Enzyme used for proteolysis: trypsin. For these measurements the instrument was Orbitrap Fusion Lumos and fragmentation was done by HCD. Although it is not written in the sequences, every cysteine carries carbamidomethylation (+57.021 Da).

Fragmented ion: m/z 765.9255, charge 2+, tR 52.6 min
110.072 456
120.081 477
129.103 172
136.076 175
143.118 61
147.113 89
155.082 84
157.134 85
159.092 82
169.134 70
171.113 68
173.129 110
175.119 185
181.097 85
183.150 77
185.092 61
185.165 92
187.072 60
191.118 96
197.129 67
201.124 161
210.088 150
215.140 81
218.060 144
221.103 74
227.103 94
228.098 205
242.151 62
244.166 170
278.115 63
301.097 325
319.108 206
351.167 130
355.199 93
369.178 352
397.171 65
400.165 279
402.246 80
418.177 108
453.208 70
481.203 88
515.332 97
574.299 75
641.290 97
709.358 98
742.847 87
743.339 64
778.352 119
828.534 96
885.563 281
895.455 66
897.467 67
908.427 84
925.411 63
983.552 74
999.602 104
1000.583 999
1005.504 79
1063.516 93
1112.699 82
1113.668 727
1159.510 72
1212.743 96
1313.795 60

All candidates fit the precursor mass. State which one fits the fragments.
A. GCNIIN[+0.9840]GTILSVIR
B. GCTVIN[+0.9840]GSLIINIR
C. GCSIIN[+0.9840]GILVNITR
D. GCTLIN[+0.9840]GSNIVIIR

Which one? B, GCTVIN[+0.9840]GSLIINIR.

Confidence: high, 99%
Matched peaks:
173.129	TV-CO internal
175.119	y1
201.124	TV internal
218.060	b2
301.097	b3-H2O
319.108	b3
400.165	b4-H2O
402.246	y3
418.177	b4
515.332	y4
828.534	y7
885.563	y8
983.552	y9-NH3
1000.583	y9
1113.668	y10
1212.743	y11
1313.795	y12